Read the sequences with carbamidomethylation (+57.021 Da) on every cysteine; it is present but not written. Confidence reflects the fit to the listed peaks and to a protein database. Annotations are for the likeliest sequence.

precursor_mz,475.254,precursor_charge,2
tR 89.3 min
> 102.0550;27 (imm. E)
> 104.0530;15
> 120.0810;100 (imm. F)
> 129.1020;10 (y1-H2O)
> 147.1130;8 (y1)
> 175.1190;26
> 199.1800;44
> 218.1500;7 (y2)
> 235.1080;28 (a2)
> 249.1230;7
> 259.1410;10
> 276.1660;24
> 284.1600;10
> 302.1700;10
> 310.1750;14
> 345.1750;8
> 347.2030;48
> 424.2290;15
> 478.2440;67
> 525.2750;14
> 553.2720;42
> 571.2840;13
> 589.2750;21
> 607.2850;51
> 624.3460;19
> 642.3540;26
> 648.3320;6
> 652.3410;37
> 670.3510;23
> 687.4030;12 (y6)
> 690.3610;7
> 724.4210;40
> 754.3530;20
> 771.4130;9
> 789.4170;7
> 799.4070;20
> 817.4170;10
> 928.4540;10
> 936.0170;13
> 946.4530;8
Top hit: DFEQLVAK
Confidence in the match: 90%
Other contenders: nothing close
PTMs: none | Molecular formula: C43H68N10O14 | Bonds covered: 3 of 7 | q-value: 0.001 | From protein: TBC1 domain family member 8B (Tbc1d8b, A0A0G2K9M5) | Observed mass: 948.493 Da | Stretches of unproven order: D1-F2, E3-V6
Further peaks fit a co-eluting peptide: EGVREVFEMATR [z=3] - y1 175.1190, y2 276.1660, y3 347.2030, y4 478.2440, b5 571.2840, y5 607.2850, b6 670.3510, y6 754.3530, b7 817.4170

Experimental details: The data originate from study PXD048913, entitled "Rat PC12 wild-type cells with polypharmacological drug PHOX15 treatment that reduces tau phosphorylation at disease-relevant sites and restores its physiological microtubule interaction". The sample material stems from Rattus norvegicus. The study tests whether the 2-phenyloxazole compound PHOX15, which inhibits tau aggregation and the tau kinases GSK3β and Cdk5, changes protein levels and phosphorylation in neuronal cells. Neuronally differentiated rat PC12 cells were treated with PHOX15 or DMSO carrier and analysed by label-free proteomics and TiO2-enriched phosphoproteomics. Proteins were subjected to digestion with trypsin. The experiment used Q Exactive as its mass spectrometer.